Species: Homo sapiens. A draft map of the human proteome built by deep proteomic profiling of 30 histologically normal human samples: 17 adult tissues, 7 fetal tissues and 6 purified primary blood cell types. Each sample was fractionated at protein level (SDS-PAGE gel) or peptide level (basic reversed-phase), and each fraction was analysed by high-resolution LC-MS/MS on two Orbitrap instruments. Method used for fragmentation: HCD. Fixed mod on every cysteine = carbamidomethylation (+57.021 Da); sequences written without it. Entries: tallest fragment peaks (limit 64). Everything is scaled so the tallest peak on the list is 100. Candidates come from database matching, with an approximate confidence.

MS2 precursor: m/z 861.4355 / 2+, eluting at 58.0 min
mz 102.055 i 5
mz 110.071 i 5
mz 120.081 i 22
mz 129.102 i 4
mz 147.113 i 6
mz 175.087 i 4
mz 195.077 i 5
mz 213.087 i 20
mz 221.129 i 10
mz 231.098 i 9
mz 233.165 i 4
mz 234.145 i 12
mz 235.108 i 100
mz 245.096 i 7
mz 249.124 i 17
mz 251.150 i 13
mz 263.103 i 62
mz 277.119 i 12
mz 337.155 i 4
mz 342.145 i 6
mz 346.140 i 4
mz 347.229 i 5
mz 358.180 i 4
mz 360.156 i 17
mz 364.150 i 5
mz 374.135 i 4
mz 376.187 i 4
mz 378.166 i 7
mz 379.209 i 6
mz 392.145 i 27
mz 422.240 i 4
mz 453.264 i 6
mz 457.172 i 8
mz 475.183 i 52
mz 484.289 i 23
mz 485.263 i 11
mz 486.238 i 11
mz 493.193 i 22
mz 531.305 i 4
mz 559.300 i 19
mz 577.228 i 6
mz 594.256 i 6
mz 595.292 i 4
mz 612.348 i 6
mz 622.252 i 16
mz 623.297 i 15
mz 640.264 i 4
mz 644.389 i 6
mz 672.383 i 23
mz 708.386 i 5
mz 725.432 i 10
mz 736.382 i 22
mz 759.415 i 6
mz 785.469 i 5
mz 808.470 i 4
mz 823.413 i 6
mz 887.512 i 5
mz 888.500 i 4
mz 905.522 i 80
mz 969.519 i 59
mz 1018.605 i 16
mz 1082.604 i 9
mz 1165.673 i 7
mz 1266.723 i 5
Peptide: DFETFLPM(ox)LQHISK
Conf.: 0.99
Modified residues: oxidation on M8; Formula: C79H120N18O23S; Precursor mass error: +4.1 ppm; Bond coverage: 11 of 13; Source protein: Myosin light chain 3 (MYL3, P08590); Location: 110-123; Measured neutral mass: 1720.856 Da
Fragment ions: 147.113 [y1 +K], 234.145 [y2 +S], 347.229 [y3 +I], 484.289 [y4 +H], 612.348 [y5 +Q], 725.432 [y6 +L], 969.519 [y8 +PM(ox)], 485.263 [y8^2+], 1082.604 [y9 +L], 263.103 [b2 +DF], 392.145 [b3 +E], 493.193 [b4 +T], 640.264 [b5 +F], 129.102 [y1-H2O], 808.470 [y7-CH4SO], 905.522 [y8-CH4SO], 453.264 [y8-CH4SO^2+], 1018.605 [y9-CH4SO], 1165.673 [y10-CH4SO], 1266.723 [y11-CH4SO], 245.096 [b2-H2O], 374.135 [b3-H2O], 475.183 [b4-H2O], 622.252 [b5-H2O], 235.108 [a2], 364.150 [a3], 213.087 [ET-H2O internal], 221.129 [TF-CO internal], 231.098 [ET internal], 249.124 [TF internal], 251.150 [HI internal], 277.119 [FE internal], 358.180 [LPM(ox) internal], 360.156 [FET-H2O internal], 378.166 [FET internal], 379.209 [LQH internal], 486.238 [PM(ox)LQ internal], 623.297 [PM(ox)LQH internal], 736.382 [PM(ox)LQHI internal], 102.055 [imm(E)], 110.071 [imm(H)], 120.081 [imm(F)]